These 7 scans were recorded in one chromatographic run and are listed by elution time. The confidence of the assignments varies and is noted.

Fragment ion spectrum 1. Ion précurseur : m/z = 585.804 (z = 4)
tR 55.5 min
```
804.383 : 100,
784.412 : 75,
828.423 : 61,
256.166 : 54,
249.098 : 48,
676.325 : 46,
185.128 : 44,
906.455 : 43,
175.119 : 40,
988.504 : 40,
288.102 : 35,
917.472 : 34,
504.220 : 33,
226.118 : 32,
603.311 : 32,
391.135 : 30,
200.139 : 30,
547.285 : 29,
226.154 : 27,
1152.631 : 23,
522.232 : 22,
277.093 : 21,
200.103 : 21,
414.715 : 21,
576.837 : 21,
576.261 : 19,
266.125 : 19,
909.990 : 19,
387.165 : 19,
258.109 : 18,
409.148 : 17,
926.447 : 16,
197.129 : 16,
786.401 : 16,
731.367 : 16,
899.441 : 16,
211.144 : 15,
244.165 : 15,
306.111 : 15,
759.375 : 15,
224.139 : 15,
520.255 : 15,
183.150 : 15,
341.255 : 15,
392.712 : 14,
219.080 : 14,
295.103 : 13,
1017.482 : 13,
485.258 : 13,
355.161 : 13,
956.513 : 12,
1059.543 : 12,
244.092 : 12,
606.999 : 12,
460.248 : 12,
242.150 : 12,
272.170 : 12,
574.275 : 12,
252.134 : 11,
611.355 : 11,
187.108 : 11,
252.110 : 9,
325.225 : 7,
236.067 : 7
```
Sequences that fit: {"(+42.01)-DHNIPQESPKPVKPQGELER": "35%"}
Fragment assignments:
175.12	y1
277.09	b2-H2O
295.10	b2
325.23	int(KPV)
355.16	int(PQE)
391.14	b3-H2O
409.15	b3
414.72	y7^2
504.22	b4-H2O
522.23	b4
603.31	y5
607.00	y16^3
731.37	y6
828.42	y7
909.99	y16^2
956.51	y8
1152.63	y10

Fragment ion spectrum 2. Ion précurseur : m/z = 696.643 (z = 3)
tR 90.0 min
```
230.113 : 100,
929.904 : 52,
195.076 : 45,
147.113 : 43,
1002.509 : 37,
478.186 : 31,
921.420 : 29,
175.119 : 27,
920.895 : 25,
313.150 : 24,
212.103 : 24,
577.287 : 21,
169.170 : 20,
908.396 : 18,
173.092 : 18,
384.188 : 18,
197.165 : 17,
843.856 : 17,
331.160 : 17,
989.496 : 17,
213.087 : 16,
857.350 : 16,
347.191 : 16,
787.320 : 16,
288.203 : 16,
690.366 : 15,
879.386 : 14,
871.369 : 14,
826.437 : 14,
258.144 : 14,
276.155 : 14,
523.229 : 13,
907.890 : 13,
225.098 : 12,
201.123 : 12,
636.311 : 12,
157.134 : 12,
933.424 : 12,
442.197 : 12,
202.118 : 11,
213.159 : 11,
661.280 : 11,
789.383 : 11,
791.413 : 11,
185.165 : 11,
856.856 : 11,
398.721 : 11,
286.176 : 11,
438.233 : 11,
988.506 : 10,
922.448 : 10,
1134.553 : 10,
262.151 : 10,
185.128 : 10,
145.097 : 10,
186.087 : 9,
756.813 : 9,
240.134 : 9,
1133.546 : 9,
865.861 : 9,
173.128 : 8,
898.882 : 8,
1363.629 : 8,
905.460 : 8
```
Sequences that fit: {"TQTAIASEDMPNTLTEAEK with a calcium ion in place of two protons (+37.947 Da); the site is not settled": "90%"}
Protein match: Spectrin beta chain, non-erythrocytic 1 (Sptbn1, Q62261)
Fragment assignments:
145.10	int(TA-CO)
147.11	y1
157.13	int(AI-CO)
173.09	int(TA)
185.13	int(AI)
202.12	a2
212.10	b2-H2O
213.09	b2-NH3
230.11	b2
258.14	y2-H2O
276.16	y2
286.18	int(TAI)
313.15	b3-H2O
331.16	b3
347.19	y3
384.19	b4-H2O
577.29	y5
690.37	y6
787.32	y14^2
791.41	y7
843.86	y15^2
879.39	y16^2
905.46	y8
920.90	y17-H2O^2
929.90	y17^2
1002.51	y9
1133.55	y10
1134.55	y10 iso1

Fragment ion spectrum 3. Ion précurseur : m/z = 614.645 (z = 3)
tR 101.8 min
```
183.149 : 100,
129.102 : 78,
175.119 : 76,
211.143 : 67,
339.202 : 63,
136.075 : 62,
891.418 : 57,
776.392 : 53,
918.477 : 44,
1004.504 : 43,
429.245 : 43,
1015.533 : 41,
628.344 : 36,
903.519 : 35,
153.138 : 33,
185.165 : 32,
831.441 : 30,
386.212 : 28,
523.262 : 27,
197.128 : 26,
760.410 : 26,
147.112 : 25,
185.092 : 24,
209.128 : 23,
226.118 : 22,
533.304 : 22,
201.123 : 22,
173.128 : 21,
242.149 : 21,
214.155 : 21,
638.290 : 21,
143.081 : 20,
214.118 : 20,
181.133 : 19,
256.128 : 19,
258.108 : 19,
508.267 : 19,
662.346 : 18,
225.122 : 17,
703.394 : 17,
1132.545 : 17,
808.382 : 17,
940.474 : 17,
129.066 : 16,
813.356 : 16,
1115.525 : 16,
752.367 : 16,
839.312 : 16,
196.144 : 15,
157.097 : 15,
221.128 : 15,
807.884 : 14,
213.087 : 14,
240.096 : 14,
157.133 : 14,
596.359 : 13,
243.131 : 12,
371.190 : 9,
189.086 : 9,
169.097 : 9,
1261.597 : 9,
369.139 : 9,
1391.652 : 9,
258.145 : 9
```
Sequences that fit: {"(+26.02)-IAQLEEQLDNETKER": "85%"}
Monoisotopic mass: 1840.9167 Da | Intensity explained: 35% | Backbone bonds with an ion: 10 of 14 | Protein match: Myosin-9 (Myh9, Q8VDD5) | Order taken from the database: I1-A2, L4-E5, T12-E14
Fragment assignments:
175.12	y1
183.15	a2
211.14	b2
339.20	b3
371.19	int(QLE)
533.30	y4
662.35	y5
752.37	y12^2
776.39	y6
807.88	y13-NH3^2
808.38	y13-NH3^2 iso1
891.42	y7
1004.50	y8
1115.53	y9-NH3
1132.55	y9
1261.60	y10

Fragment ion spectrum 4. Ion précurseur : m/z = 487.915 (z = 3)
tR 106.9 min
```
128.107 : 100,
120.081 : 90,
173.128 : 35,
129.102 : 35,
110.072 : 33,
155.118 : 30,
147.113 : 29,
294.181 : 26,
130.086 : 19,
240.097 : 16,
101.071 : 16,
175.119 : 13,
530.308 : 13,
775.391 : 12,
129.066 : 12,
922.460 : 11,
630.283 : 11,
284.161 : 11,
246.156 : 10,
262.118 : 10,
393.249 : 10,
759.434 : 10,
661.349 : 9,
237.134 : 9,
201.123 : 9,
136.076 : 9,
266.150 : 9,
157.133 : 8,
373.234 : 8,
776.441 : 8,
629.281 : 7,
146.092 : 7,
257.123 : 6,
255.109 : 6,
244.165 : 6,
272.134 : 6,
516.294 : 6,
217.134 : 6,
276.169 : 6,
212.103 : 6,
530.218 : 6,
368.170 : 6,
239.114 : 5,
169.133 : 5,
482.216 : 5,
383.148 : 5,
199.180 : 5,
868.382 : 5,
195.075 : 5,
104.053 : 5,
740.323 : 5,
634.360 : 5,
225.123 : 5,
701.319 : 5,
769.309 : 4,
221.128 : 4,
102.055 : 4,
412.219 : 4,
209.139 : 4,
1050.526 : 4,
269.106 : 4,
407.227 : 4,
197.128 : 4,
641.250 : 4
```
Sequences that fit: {"(+42.01)-LQQQFNMHVFK": "85%"}
Monoisotopic mass: 1460.7235 Da | Intensity explained: 62% | Backbone bonds with an ion: 9 of 10 | Protein match: Unconventional myosin-Va (Myo5a, Q99104) | Order taken from the database: L1-Q2
Fragment assignments:
101.07	Imm-Q
104.05	Imm-M
110.07	Imm-H
120.08	Imm-F
128.11	a1
129.10	y1-H2O
130.09	y1-NH3
147.11	y1
197.13	y3^2
209.14	int(HV-CO)
237.13	int(HV)
257.12	int(QQ)
262.12	int(FN)
266.15	b2-H2O
269.11	int(MH)
276.17	y2-H2O
284.16	b2
294.18	y2
383.15	int(NMH)
393.25	y3
412.22	b3
482.22	int(NMHV)
530.22	int(FNMH)
530.31	y4
661.35	y5
775.39	y6
922.46	y7
1050.53	y8

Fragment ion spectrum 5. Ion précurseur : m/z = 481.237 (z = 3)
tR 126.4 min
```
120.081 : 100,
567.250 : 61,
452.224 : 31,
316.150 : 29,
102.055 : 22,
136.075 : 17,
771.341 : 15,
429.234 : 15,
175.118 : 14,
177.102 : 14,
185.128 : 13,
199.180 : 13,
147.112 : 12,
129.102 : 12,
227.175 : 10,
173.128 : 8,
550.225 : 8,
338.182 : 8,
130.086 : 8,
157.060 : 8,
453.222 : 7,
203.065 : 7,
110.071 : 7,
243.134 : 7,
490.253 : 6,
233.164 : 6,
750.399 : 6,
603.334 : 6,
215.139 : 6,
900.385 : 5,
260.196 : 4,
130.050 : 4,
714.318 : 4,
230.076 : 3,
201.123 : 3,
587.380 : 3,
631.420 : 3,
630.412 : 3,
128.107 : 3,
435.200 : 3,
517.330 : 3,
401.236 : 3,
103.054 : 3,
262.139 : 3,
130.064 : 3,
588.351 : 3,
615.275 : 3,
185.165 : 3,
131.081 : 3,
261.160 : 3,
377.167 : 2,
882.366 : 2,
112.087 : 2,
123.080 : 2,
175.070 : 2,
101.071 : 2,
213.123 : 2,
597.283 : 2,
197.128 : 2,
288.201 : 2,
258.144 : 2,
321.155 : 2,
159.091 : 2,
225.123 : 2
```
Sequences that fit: {"SDLLLEGFN(+0.98)NYR": "99%"}
Monoisotopic mass: 1440.6885 Da | Intensity explained: 68% | Backbone bonds with an ion: 10 of 11 | Protein match: Myosin-10 (Myh10, Q61879) | Order taken from the database: S1-D2
Fragment assignments:
102.06	Imm-E
112.09	Imm-R-NH3
120.08	Imm-F
136.08	Imm-Y
175.07	a2
175.12	y1
199.18	int(LL-CO)
203.07	b2
215.14	int(LE-CO)
225.12	int(LE-H2O)
227.18	int(LL)
230.08	int(N(+0.98)N)
243.13	int(LE)
316.15	b3
321.16	y2-NH3
338.18	y2
401.24	a4
429.23	b4
435.20	y3-NH3
452.22	y3
550.23	y4-NH3
567.25	y4
714.32	y5
771.34	y6
882.37	y7-H2O
900.39	y7

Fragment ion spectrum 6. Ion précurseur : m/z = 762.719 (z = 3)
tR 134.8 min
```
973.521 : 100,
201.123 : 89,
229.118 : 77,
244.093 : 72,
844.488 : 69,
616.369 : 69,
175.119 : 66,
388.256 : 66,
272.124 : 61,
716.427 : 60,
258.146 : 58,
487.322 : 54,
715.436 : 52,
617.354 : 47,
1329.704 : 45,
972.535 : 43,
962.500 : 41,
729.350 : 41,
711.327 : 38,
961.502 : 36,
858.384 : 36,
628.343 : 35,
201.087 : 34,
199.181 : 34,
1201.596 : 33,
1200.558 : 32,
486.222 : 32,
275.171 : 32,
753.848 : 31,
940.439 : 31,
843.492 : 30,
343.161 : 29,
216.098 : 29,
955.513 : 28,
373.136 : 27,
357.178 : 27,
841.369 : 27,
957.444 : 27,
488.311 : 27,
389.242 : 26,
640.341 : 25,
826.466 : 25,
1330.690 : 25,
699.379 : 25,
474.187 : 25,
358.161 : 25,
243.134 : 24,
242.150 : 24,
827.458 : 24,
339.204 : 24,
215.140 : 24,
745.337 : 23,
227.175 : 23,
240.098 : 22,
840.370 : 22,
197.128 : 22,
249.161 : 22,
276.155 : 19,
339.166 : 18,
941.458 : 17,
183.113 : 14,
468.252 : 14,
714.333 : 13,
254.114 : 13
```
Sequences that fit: {"EAALTNEEVGADLEQ(+0.98)VEVLQK": "50%", "EAALTNEEVGADLEQVEVLQK at M+1": "35%", "EAALTNEEVGADLEQVEVLQ(+0.98)K": "5%"}
Protein match: Spectrin alpha chain, non-erythrocytic 1 (Sptan1, P16546)
Fragment assignments for the leading candidate:
197.13	int(LT-H2O)
201.09	b2
201.12	int(EV-CO)
215.14	int(LT)
216.10	int(TN)
229.12	int(EV)
242.15	int(LQ)
243.13	int(LE)
244.09	int(NE)
254.11	b3-H2O
258.15	y2-NH3
272.12	b3
275.17	y2
343.16	int(VGAD)
357.18	int(EVGA)
358.16	int(EEV)
373.14	int(NEE)
388.26	y3
468.25	b5-H2O
487.32	y4
616.37	y5
711.33	b7-H2O
715.44	y6
729.35	b7
826.47	y7-H2O
827.46	y7-NH3
840.37	b8-H2O
841.37	b8-NH3
844.49	y7
858.38	b8
940.44	b9-NH3
955.51	y8-H2O
957.44	b9
973.52	y8
1329.70	y12

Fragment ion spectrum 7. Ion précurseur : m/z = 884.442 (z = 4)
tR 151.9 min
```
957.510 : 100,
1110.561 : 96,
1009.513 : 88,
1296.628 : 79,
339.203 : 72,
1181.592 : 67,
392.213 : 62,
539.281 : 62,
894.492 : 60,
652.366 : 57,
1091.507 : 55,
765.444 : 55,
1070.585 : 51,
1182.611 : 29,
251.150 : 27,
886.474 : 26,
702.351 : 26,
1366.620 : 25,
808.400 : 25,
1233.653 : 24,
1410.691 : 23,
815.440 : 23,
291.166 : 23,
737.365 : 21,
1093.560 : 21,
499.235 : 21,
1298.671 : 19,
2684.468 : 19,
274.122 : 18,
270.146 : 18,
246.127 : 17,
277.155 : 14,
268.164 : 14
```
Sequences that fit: {"TAPLQC(+57.02)ISM(+15.99)AEGHTKPILC(+57.02)LDATDELLFTGSK at M+1": "80%", "TAPLQC(+57.02)ISMAEGHTKP(+15.99)ILC(+57.02)LDATDELLFTGSK at M+1": "5%"}
Same sequence; the site is what is uncertain.
Protein match: Kinesin-like protein KIF21B (Kif21b, Q9QXL1)
Fragment assignments for the leading candidate:
246.13	int(C(+57.02)I-CO)
270.15	b3
274.12	int(C(+57.02)I)
291.17	y3
339.20	int(PLQ)
392.21	y4
499.24	int(PLQC(+57.02))
539.28	y5
652.37	y6
765.44	y7
894.49	y8
1009.51	y9
1110.56	y10
1181.59	y11
1296.63	y12

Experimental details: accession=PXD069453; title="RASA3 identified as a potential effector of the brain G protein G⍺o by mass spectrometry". Organism of origin: Mus musculus. Recorded for this sample: material: whole brain lysate immunoprecipitate; treatment: anti-Gαo IP, GDP; dose: 100 µM nucleotide; extract: gel plug in-gel tryptic digest. Digestion was done with trypsin. Analysis was carried out on Q Exactive Plus.